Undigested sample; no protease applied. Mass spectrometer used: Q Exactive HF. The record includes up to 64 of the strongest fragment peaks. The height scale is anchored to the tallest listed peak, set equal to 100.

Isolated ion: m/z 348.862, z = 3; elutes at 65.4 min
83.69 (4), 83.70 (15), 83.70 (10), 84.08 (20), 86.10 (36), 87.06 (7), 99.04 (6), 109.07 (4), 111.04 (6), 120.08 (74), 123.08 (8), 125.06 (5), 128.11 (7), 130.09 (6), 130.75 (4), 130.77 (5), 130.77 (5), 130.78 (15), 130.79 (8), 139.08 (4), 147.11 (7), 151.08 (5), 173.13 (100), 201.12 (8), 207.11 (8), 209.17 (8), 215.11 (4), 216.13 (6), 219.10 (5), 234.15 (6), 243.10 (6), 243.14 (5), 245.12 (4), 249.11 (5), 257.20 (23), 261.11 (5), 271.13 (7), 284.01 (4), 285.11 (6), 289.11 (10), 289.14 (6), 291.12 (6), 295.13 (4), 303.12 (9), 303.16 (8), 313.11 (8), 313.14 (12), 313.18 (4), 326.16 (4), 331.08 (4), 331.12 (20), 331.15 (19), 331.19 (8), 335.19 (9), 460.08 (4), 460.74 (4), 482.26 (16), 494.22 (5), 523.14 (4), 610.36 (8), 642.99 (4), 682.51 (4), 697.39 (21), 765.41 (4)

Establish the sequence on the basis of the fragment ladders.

The uncharged mass of the precursor at m/z 348.862 (3+) is 1043.564 Da.

Stepping through the y ions from the C-terminus, beginning from water plus a proton (19.018):
y1 147.11: +128.09 = K
y2 234.15: +87.04 = S
y3 335.19: +101.04 = T
y4 482.26: +147.07 = F
y5 610.36: +128.10 = K
y6 697.39: +87.03 = S
From the end of the y ladder to the whole peptide (MH+): 347.18 = a gap, left open

These singly charged ions give only part of the sequence: [gap 347.18]SKFTSK.

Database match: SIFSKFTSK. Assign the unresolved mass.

SIF accounts for the 347.18 gap (calc. 347.185).
The whole peptide comes to 1043.565 Da, against 1043.564 measured.

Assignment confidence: 0.99
Fragment ions:
84.08	imm. K-NH3
86.10	imm. L/I
120.08	imm. F
130.09	y1-NH3
147.11	y1
173.13	a2
201.12	b2
216.13	y2-H2O
234.15	y2
335.19	y3
482.26	y4
610.36	y5
697.39	y6